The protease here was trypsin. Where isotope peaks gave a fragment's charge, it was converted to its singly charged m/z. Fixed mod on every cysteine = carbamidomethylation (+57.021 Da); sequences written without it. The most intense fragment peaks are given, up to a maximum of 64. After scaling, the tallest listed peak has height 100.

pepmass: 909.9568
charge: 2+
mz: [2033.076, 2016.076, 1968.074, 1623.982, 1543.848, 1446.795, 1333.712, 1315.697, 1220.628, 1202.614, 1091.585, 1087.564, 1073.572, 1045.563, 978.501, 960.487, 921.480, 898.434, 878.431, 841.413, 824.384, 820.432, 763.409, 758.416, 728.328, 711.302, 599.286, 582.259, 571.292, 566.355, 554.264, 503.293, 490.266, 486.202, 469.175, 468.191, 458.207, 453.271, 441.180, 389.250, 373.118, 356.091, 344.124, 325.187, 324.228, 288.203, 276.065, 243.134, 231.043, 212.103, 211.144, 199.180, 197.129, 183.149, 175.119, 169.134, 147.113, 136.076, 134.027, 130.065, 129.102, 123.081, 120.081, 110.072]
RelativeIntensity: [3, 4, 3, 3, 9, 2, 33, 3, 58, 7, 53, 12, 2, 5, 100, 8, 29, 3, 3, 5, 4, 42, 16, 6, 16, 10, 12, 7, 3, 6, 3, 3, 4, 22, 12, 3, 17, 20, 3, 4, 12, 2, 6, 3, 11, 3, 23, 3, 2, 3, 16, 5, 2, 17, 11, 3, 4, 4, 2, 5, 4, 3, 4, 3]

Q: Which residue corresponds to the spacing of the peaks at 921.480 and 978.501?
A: That is a gap of 57.021, so it matches glycine (G) (residue mass 57.021).

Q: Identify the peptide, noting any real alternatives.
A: CN[Deamidated]PLLELGTGPYNTIR, probability 0.99

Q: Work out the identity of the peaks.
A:
  136.076 imm(Y)
  175.119 y1
  183.149 int. PL-CO
  211.144 int. PL
  243.134 int. LE
  276.065 b2
  288.203 y2
  324.228 int. PLL
  356.091 b3-NH3
  373.118 b3
  389.250 y3
  453.271 int. PLLE
  458.207 a4
  468.191 b4-H2O
  469.175 b4-NH3
  486.202 b4
  503.293 y4
  566.355 int. PLLEL
  571.292 a5
  582.259 b5-NH3
  599.286 b5
  711.302 b6-NH3
  728.328 b6
  763.409 y6
  820.432 y7
  824.384 b7-NH3
  841.413 b7
  898.434 b8
  921.480 y8
  960.487 y9-H2O
  978.501 y9
  1073.572 y10-H2O
  1091.585 y10
  1202.614 y11-H2O
  1220.628 y11
  1315.697 y12-H2O
  1333.712 y12
  1446.795 y13
  1543.848 y14

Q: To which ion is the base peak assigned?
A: At m/z 978.501 the ion is y9, which denotes the last 9 residues (GTGPYNTIR), charge 1+.